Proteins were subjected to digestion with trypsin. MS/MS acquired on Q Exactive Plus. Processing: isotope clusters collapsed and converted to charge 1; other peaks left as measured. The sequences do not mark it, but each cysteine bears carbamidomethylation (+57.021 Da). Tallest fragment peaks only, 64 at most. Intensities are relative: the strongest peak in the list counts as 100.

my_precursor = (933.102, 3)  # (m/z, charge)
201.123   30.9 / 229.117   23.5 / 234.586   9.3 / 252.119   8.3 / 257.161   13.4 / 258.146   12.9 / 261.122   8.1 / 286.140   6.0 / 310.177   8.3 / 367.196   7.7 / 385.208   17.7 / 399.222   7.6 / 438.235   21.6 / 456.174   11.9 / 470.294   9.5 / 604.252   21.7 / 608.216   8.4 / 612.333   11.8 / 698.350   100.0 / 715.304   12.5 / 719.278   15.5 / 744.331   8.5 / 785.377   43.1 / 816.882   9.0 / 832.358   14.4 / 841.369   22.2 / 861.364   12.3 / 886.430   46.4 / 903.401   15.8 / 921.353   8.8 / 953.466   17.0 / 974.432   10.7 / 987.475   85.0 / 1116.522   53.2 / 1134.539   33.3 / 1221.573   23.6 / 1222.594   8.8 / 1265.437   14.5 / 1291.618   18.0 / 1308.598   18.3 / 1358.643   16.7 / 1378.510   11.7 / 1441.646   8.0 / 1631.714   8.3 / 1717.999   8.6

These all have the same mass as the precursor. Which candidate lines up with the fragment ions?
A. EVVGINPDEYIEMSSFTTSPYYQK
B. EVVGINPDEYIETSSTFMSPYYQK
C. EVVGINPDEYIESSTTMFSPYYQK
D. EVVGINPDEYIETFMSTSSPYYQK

The answer is A.

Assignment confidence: 0.99
Interpreted peaks:
- a2, 201.123
- b2, 229.117
- y2-H2O, 257.161
- y2-NH3, 258.146
- int(PY), 261.122
- int(TSP), 286.140
- b3-H2O, 310.177
- b4-H2O, 367.196
- b4, 385.208
- y3, 438.235
- int(NPDE), 456.174
- b6, 612.333
- y5, 698.350
- y6, 785.377
- y7, 886.430
- b9, 953.466
- y8, 987.475
- b10, 1116.522
- y9, 1134.539
- y10, 1221.573
- y11, 1308.598
- b12, 1358.643